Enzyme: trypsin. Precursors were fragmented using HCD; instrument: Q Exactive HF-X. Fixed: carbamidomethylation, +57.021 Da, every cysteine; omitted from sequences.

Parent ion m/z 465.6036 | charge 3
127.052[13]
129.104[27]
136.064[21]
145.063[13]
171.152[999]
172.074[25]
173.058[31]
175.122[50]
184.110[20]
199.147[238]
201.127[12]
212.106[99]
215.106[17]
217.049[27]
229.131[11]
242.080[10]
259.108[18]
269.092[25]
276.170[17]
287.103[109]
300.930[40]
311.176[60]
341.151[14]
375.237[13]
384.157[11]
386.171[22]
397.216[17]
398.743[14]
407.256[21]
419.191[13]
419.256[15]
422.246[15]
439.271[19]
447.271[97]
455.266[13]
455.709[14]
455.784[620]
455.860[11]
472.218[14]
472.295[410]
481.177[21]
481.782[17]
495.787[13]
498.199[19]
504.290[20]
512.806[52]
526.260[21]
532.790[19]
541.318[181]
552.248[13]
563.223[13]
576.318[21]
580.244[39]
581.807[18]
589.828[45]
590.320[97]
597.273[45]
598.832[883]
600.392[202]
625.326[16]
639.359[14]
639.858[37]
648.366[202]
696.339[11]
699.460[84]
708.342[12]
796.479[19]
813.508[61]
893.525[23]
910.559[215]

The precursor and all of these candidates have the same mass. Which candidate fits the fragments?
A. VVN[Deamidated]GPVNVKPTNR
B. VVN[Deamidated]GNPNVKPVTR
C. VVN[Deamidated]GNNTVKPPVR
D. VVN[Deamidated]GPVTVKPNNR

Choice B, VVN[Deamidated]GNPNVKPVTR. Totals of matched b and y ions: 6 for A, 16 for B, 8 for C and 6 for D.

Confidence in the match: very strong, 99%
Identified fragments:
m/z 175.122: y1
m/z 276.170: y2
m/z 375.237: y3
m/z 472.295: y4
m/z 600.392: y5
m/z 699.460: y6
m/z 813.508: y7
m/z 407.256: y7++
m/z 910.559: y8
m/z 455.784: y8++
m/z 512.806: y9++
m/z 541.318: y10++
m/z 598.832: y11++
m/z 648.366: y12++
m/z 199.147: b2
m/z 696.339: b7
m/z 455.266: y4-NH3
m/z 796.479: y7-NH3
m/z 398.743: y7-NH3++
m/z 893.525: y8-NH3
m/z 447.271: y8-NH3++
m/z 504.290: y9-NH3++
m/z 589.828: y11-H2O++
m/z 590.320: y11-NH3++
m/z 639.359: y12-H2O++
m/z 639.858: y12-NH3++
m/z 171.152: a2
m/z 145.063: int N[Deamidated]G-CO
m/z 172.074: int GN
m/z 173.058: int N[Deamidated]G
m/z 184.110: int NP-CO
m/z 201.127: int VT
m/z 212.106: int NP
m/z 215.106: int VN[Deamidated]
m/z 287.103: int N[Deamidated]GN
m/z 311.176: int PNV
m/z 384.157: int N[Deamidated]GNP
m/z 386.171: int VN[Deamidated]GN
m/z 439.271: int PNVK